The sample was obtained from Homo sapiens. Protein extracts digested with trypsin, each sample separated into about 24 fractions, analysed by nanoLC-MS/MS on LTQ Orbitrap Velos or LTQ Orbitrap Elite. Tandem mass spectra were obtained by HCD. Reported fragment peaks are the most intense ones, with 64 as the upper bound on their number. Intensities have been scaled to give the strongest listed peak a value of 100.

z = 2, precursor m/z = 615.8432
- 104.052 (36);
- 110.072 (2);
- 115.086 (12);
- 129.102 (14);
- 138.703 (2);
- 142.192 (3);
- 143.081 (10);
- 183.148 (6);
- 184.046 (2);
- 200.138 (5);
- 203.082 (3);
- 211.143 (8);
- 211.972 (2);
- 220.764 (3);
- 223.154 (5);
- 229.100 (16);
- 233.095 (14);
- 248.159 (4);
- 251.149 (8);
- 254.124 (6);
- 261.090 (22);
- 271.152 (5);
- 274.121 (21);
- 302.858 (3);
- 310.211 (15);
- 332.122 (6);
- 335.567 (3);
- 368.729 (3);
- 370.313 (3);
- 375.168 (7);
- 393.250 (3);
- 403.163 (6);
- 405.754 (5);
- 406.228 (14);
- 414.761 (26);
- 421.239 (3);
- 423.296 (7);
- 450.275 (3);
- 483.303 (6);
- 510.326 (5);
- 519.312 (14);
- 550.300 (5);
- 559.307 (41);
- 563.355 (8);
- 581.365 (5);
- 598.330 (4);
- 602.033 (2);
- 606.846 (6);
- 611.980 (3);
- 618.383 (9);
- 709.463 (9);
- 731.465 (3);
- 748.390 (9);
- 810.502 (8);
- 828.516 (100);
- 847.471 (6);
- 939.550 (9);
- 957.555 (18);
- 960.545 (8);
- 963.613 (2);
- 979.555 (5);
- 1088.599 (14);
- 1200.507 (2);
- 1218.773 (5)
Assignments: 248.16 (y2) | 406.23 (y4) | 519.31 (y5) | 618.38 (y6) | 731.47 (y7) | 828.52 (y8) | 414.76 (y8²⁺) | 957.56 (y9) | 1088.60 (y10) | 143.08 (b2) | 274.12 (b3) | 403.16 (b4) | 810.50 (y8-H2O) | 405.75 (y8-H2O²⁺) | 939.55 (y9-H2O) | 115.09 (a2) | 375.17 (a4) | 183.15 (internal PI-CO) | 200.14 (internal AK) | 203.08 (internal AM) | 211.14 (internal PI) | 233.10 (internal ME-CO) | 261.09 (internal ME) | 310.21 (internal PIV) | 423.30 (internal PIVI) | 510.33 (internal PIVIS) | 581.37 (internal PIVISA) | 104.05 (immonium M)
What it could be:
1) AAMEPIVISAKT: 99%
Modified residues: none
Calculated monoisotopic mass: 1229.6690 Da
Intensity explained: 65%
Cleavages seen: 8 of 11
Source protein: Talin-1 (TLN1, Q9Y490)
Location: 1594-1605
Measured neutral mass: 1229.672 Da
Residues the ladder does not order: S9-A10, K11-T12